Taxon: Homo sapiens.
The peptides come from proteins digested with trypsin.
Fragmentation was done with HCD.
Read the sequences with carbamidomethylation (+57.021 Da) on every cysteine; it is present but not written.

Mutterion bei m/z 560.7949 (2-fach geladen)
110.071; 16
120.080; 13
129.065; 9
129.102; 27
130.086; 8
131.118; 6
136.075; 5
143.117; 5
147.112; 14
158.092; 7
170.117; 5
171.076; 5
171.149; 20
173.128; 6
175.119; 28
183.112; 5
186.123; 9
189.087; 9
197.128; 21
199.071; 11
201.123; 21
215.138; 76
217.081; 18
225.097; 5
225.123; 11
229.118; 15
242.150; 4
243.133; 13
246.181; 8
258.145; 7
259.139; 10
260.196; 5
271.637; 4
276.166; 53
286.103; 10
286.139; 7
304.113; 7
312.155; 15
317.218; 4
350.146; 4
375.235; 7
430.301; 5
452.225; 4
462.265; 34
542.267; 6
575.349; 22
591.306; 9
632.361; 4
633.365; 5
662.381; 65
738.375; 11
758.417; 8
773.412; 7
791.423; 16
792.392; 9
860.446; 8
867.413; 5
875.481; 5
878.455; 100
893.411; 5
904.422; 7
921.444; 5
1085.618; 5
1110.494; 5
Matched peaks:
175.119,y(1) +R
276.166,y(2) +T
375.235,y(3) +V
462.265,y(4) +S
575.349,y(5) +L
662.381,y(6) +S
791.423,y(7) +E
878.455,y(8) +S
243.133,b(2) +EI
158.092,y(1)-NH3
259.139,y(2)-NH3
773.412,y(7)-H2O
860.446,y(8)-H2O
225.123,b(2)-H2O
312.155,b(3)-H2O
215.138,a(2)
173.128,int. IS-CO
183.112,int. IS-H2O
189.087,int. SE-CO
199.071,int. SE-H2O
201.123,int. IS
217.081,int. SE
286.103,int. SES-H2O
304.113,int. SES
Proposed sequence: EISESLSVTR - 99%
Mods: none
Molecular formula: C46H81N13O19
Cleavages seen: 8 of 9
Source protein: Collagen alpha-1(XXVIII) chain (COL28A1, Q2UY09)
Residues: 1018-1027
Species: Homo sapiens
Precursor neutral mass: 1119.575 Da